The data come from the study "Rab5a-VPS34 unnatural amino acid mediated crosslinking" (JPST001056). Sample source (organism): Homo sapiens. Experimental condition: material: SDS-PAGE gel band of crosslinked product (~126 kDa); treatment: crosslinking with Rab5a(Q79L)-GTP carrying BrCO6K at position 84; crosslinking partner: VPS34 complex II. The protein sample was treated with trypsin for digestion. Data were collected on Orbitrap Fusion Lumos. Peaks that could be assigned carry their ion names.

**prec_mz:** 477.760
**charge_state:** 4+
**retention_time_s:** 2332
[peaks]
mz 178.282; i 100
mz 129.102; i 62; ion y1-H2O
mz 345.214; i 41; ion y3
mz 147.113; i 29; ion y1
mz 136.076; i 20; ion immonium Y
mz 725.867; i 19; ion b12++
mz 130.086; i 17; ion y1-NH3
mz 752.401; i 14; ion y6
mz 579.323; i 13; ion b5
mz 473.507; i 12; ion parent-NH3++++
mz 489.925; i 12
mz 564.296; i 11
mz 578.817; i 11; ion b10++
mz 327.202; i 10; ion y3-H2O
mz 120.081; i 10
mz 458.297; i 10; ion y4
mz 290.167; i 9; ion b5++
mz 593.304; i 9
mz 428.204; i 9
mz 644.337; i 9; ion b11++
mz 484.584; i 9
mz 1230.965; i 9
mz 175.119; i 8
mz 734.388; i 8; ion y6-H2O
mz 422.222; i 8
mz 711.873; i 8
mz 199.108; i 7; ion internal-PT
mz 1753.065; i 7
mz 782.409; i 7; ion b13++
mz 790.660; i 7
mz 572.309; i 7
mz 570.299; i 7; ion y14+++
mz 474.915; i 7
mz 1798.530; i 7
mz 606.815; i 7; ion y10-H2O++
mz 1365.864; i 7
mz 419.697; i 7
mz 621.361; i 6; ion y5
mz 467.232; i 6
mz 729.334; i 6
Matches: {"AKELHVQNVHMYLPTK": 0.90}
Theoretical neutral mass: 1907.0087 Da | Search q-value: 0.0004 | Source protein: Phosphorylase b kinase regulatory subunit alpha, skeletal muscle isoform (PHKA1, P46020) | Protein's organism: Homo sapiens